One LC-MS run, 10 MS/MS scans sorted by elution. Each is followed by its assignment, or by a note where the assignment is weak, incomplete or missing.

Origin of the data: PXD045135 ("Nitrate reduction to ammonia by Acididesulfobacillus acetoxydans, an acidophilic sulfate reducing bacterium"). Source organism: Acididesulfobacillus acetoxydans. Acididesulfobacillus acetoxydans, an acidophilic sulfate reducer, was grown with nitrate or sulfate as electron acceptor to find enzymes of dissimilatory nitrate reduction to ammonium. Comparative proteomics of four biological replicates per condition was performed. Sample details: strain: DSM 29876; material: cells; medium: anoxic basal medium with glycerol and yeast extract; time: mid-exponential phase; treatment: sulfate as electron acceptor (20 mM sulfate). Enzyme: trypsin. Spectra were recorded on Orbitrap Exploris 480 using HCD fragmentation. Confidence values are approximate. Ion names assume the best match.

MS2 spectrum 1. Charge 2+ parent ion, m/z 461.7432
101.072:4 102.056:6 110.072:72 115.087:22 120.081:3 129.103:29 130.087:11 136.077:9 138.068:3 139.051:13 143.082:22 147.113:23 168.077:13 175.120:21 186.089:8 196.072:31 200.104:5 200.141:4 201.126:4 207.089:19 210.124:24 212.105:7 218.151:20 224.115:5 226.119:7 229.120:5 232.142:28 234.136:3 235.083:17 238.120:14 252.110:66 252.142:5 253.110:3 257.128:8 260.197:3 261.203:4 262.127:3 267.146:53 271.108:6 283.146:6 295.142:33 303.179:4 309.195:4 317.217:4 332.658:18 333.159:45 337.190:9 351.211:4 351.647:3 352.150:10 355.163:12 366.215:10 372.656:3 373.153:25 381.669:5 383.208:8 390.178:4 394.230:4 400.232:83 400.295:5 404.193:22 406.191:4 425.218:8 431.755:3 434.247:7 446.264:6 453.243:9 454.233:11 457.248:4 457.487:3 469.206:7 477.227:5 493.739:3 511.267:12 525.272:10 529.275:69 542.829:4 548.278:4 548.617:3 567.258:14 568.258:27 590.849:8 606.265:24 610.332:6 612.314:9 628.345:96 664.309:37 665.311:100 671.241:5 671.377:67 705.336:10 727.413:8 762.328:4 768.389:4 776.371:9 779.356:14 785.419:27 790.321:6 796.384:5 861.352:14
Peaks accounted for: 147.113 y1 | 218.151 y2 | 317.217 y3 | 446.264 y4 | 671.377 y6 | 785.419 y7 | 252.110 b2 | 477.227 b4 | 606.265 b5 | 705.336 b6 | 776.371 b7 | 129.103 y1-H2O | 130.087 y1-NH3 | 200.141 y2-H2O | 201.126 y2-NH3 | 768.389 y7-NH3 | 235.083 b2-NH3 | 224.115 a2 | 355.163 int. PQE | 454.233 int. PQEV | 469.206 int. NPQE | 525.272 int. PQEVA | 101.072 imm(Q) | 102.056 imm(E) | 110.072 imm(H)
Rank 1: HNPQEVAK, 99%
Monoisotopic mass: 921.4668 Da
Bond coverage: 6 of 7

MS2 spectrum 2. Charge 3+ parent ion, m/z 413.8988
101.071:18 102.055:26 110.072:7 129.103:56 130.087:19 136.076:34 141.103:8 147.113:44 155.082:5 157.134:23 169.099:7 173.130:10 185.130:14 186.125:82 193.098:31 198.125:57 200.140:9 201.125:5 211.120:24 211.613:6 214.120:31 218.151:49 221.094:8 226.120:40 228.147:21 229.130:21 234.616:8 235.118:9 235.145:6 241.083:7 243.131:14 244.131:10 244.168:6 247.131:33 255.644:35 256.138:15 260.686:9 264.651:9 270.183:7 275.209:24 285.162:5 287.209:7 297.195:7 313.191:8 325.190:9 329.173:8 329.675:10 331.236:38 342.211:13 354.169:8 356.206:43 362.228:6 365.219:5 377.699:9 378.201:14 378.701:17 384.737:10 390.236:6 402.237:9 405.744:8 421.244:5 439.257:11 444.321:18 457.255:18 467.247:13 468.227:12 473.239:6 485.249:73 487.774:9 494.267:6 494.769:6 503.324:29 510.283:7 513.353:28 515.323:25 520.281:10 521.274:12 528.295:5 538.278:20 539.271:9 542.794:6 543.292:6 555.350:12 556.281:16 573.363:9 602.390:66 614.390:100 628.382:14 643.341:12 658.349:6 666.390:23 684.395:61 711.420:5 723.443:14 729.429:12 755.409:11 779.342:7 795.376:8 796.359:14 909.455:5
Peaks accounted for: 147.113 y1 | 218.151 y2 | 331.236 y3 | 444.321 y4 | 573.363 y5 | 684.395 y6 | 228.147 b2 | 356.206 b3 | 485.249 b4 | 243.131 b4^2 | 556.281 b5 | 796.359 b7 | 909.455 b8 | 129.103 y1-H2O | 130.087 y1-NH3 | 200.140 y2-H2O | 201.125 y2-NH3 | 555.350 y5-H2O | 666.390 y6-H2O | 211.120 b2-NH3 | 468.227 b4-NH3 | 234.616 b4-NH3^2 | 538.278 b5-H2O | 779.342 b7-NH3 | 457.255 a4 | 528.295 a5 | 354.169 int. Q(-17.03)EI | 101.071 imm(Q) | 102.055 imm(E)
Rank 1: ARQEAQ(-17.03)EIIAK, 90%
Monoisotopic mass: 1238.6619 Da
Bond coverage: 9 of 10

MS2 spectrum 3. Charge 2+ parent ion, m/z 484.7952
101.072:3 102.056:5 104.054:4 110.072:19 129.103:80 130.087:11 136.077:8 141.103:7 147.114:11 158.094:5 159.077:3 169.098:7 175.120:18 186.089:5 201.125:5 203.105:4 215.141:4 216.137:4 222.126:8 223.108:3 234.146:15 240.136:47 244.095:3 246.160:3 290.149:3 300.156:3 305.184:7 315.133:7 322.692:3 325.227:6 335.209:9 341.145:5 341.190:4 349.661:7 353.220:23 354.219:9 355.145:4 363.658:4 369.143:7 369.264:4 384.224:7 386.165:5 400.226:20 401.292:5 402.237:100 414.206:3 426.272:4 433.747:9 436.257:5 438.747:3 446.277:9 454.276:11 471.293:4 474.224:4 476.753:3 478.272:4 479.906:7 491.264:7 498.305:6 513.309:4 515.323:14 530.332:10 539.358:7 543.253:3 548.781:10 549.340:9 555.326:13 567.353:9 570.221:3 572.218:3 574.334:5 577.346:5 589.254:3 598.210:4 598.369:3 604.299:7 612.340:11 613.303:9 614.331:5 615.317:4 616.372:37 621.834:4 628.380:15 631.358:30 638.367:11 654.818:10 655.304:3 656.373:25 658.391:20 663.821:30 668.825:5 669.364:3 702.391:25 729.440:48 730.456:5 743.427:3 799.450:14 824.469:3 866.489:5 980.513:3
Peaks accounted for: 147.114 y1 | 234.146 y2 | 305.184 y3 | 402.237 y4 | 515.323 y5 | 616.372 y6 | 240.136 b2 | 353.220 b3 | 567.353 b5 | 129.103 y1-H2O | 130.087 y1-NH3 | 216.137 y2-H2O | 384.224 y4-H2O | 222.126 b2-H2O | 223.108 b2-NH3 | 335.209 b3-H2O | 436.257 b4-H2O | 549.340 b5-H2O | 325.227 a3 | 539.358 a5 | 102.056 imm(E)
Rank 1: (-18.01)-EKITIPASK, 70%

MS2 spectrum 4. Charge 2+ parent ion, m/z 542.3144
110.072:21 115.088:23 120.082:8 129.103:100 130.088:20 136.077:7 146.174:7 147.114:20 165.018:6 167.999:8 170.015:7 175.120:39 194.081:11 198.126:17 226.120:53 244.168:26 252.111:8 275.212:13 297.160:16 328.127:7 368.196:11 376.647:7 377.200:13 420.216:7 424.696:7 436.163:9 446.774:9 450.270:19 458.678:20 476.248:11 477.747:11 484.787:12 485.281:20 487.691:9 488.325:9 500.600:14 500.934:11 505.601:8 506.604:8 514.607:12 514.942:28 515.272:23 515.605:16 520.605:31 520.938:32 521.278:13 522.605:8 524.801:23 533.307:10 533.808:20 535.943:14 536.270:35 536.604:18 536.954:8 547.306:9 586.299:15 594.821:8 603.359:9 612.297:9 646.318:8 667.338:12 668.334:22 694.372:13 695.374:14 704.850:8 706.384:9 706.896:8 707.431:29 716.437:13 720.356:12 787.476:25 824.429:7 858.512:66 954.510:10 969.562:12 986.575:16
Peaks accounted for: 147.114 y1 | 275.212 y2 | 488.325 y5 | 603.359 y6 | 716.437 y7 | 787.476 y8 | 858.512 y9 | 986.575 y10 | 226.120 b2 | 297.160 b3 | 368.196 b4 | 667.338 b7 | 129.103 y1-H2O | 130.088 y1-NH3 | 484.787 y10-H2O^2 | 485.281 y10-NH3^2 | 198.126 a2 | 533.307 p-H2O^2 | 533.808 p-NH3^2
Rank 1: PQAALDAAAKK, 99%
Monoisotopic mass: 1082.6084 Da
Bond coverage: 9 of 10

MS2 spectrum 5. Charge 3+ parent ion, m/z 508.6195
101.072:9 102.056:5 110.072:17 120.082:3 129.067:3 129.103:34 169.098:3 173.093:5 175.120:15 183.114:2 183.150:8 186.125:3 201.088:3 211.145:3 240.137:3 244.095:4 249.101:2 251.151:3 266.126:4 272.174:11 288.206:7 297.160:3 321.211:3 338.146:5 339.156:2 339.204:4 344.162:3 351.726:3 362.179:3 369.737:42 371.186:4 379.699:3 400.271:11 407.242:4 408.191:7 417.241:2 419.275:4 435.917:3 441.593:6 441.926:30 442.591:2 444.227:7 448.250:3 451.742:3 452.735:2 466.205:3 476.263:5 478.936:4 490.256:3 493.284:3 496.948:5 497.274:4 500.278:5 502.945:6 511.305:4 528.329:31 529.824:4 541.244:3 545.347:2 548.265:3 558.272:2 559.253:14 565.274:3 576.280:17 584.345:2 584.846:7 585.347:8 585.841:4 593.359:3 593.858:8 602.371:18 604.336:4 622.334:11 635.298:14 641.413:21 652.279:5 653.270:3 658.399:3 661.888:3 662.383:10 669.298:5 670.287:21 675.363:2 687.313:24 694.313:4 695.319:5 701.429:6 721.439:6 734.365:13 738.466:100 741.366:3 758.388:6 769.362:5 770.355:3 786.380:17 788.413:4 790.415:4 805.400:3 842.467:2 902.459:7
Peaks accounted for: 175.120 y1 | 272.174 y2 | 400.271 y3 | 528.329 y4 | 641.413 y5 | 321.211 y5^2 | 738.466 y6 | 369.737 y6^2 | 419.275 y7^2 | 297.160 b3 | 444.227 b4 | 559.253 b5 | 687.313 b6 | 344.162 b6^2 | 786.380 b7 | 675.363 b12^2 | 511.305 y4-NH3 | 721.439 y6-NH3 | 541.244 b5-H2O | 669.298 b6-H2O | 670.287 b6-NH3 | 769.362 b7-NH3 | 490.256 b9-NH3^2 | 758.388 a7 | 502.945 p-NH3^3 | 183.150 int. PL-CO | 186.125 int. GK | 211.145 int. PL | 244.095 int. DQ | 339.204 int. PLQ | 101.072 imm(Q) | 102.056 imm(E) | 120.082 imm(F)
Rank 1: (-18.01)-EGKFDQVPLQKPR, 70%

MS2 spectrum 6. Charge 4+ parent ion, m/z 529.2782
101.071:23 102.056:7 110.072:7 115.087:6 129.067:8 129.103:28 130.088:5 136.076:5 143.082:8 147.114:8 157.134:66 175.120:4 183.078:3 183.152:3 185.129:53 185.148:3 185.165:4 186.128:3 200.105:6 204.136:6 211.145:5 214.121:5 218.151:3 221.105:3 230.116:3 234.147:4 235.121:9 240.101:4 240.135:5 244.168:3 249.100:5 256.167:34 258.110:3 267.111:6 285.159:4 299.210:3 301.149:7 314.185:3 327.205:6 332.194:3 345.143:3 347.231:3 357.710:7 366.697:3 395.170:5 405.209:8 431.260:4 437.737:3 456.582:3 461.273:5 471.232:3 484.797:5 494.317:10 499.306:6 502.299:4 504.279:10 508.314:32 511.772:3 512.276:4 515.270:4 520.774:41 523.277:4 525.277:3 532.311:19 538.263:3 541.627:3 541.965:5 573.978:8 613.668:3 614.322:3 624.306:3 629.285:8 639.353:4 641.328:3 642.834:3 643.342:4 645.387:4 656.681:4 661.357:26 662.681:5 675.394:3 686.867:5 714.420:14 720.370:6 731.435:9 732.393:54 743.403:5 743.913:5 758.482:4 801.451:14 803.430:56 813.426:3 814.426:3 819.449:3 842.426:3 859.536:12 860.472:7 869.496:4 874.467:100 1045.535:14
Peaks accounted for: 147.114 y1 | 204.136 y2 | 332.194 y3 | 431.260 y4 | 502.299 y5 | 720.370 y6 | 819.449 y7 | 1045.535 y9 | 523.277 y9^2 | 686.867 y12^2 | 743.403 y13^2 | 541.627 y14^3 | 860.472 y15^2 | 573.978 y15^3 | 662.681 y17^3 | 129.067 b2 | 258.110 b3 | 395.170 b4 | 629.285 b6 | 471.232 b9^2 | 538.263 b14^3 | 842.426 b15^2 | 129.103 y1-H2O | 130.088 y1-NH3 | 314.185 y3-H2O | 642.834 y11-NH3^2 | 803.430 y14-NH3^2 | 240.101 b3-H2O | 101.071 a2 | 230.116 a3 | 285.159 int. VQG | 675.394 int. PHLAQK | 102.056 imm(E) | 110.072 imm(H) | 541.965 y14^3 isotope
Rank 1: GAEHPHLAQKPEVW(+31.99)AVQGK, 90%
Monoisotopic mass: 2113.0705 Da
Bond coverage: 15 of 18

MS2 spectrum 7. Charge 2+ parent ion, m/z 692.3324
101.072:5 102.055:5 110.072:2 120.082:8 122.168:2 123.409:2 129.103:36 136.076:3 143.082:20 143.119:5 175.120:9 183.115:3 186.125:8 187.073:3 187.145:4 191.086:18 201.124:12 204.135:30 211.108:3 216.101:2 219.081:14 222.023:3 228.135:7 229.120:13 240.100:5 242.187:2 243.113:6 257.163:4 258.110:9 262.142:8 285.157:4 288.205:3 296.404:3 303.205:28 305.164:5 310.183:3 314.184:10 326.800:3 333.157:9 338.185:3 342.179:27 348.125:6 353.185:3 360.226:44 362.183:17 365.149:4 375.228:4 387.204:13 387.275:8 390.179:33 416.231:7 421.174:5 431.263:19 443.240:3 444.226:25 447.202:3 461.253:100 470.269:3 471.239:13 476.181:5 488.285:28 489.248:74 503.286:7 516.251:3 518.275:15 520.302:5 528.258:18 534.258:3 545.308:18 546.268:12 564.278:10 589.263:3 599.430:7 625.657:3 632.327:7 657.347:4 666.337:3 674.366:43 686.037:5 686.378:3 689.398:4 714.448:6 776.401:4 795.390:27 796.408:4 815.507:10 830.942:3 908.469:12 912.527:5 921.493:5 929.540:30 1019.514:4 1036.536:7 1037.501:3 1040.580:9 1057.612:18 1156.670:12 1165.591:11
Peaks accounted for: 262.142 y2 | 375.228 y3 | 503.286 y5 | 632.327 y6 | 795.390 y7 | 908.469 y8 | 1036.536 y9 | 1165.591 y10 | 219.081 b2 | 348.125 b3 | 476.181 b4 | 589.263 b5 | 1019.514 y9-NH3 | 191.086 a2 | 101.072 imm(Q) | 102.055 imm(E) | 136.076 imm(Y)
Rank 1: SMEQIYEGAIKD, 90%
Monoisotopic mass: 1382.6388 Da
Bond coverage: 8 of 11

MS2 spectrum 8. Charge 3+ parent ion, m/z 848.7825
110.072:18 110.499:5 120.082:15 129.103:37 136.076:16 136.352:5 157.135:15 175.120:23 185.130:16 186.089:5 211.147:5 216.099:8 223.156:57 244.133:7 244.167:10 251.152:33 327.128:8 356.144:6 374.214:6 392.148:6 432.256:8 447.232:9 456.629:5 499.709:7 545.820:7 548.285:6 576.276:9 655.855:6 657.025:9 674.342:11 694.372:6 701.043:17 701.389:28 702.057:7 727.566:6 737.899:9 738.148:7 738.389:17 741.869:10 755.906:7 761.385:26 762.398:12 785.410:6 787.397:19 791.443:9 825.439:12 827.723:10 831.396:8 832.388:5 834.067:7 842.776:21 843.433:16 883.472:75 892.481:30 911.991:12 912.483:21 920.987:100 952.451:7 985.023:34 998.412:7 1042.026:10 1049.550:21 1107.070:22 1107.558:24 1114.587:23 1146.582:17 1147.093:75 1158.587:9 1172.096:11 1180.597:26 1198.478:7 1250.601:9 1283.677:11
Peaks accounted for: 175.120 y1 | 655.855 y11^2 | 755.906 y13^2 | 791.443 y14^2 | 892.481 y15^2 | 920.987 y16^2 | 985.023 y17^2 | 1049.550 y18^2 | 1107.070 y19^2 | 1180.597 y20^2 | 185.130 b2 | 447.232 b4 | 576.276 b5 | 761.385 b7 | 762.398 b14^2 | 883.472 y15-H2O^2 | 911.991 y16-H2O^2 | 912.483 y16-NH3^2 | 1172.096 y20-NH3^2 | 157.135 a2 | 842.776 p-H2O^3 | 211.147 int. PL | 223.156 int. LH-CO | 251.152 int. LH | 392.148 int. FDE | 110.072 imm(H) | 120.082 imm(F)
Rank 1: ALFDEKGW(+15.99)ATVAAFQTRNPLHR, 40%

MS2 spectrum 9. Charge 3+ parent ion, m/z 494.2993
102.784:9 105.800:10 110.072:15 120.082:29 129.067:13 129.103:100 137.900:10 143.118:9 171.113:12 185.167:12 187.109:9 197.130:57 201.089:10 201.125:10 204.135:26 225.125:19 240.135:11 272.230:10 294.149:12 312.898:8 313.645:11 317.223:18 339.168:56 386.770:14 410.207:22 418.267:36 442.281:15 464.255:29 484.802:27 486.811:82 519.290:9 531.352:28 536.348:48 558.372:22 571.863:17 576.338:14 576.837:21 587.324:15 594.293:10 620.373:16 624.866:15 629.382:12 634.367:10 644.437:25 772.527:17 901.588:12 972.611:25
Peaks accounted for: 204.135 y2 | 317.223 y3 | 418.267 y4 | 531.352 y5 | 644.437 y6 | 772.527 y7 | 386.770 y7^2 | 972.611 y9 | 486.811 y9^2 | 536.348 y10^2 | 571.863 y11^2 | 225.125 b2 | 339.168 b3 | 410.207 b4 | 129.103 y1-H2O | 187.109 y2-NH3 | 201.125 y4-NH3^2 | 442.281 y8-H2O^2 | 620.373 y12-NH3^2 | 197.130 a2 | 143.118 int. AV-CO | 171.113 int. AV | 201.089 int. AE
Rank 1: (-18.01)-ELNAVAEKLITLGK, 75%

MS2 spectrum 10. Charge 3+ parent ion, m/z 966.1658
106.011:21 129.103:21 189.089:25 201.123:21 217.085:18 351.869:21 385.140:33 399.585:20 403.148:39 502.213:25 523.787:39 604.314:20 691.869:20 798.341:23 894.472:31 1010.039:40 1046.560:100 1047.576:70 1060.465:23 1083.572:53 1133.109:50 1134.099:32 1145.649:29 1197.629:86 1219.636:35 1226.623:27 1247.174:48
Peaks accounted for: 1046.560 y9 | 523.787 y9^2 | 1145.649 y10 | 1010.039 y17^2 | 1083.572 y18^2 | 1133.109 y19^2 | 1197.629 y20^2 | 1247.174 y21^2 | 217.085 b2 | 403.148 b4 | 502.213 b5 | 385.140 b4-H2O | 189.089 a2
Rank 1: DTGEVEVFTRPYDQIVPGDRYKPTL at M+1, 90%
Monoisotopic mass: 2894.4450 Da
Bond coverage: 8 of 24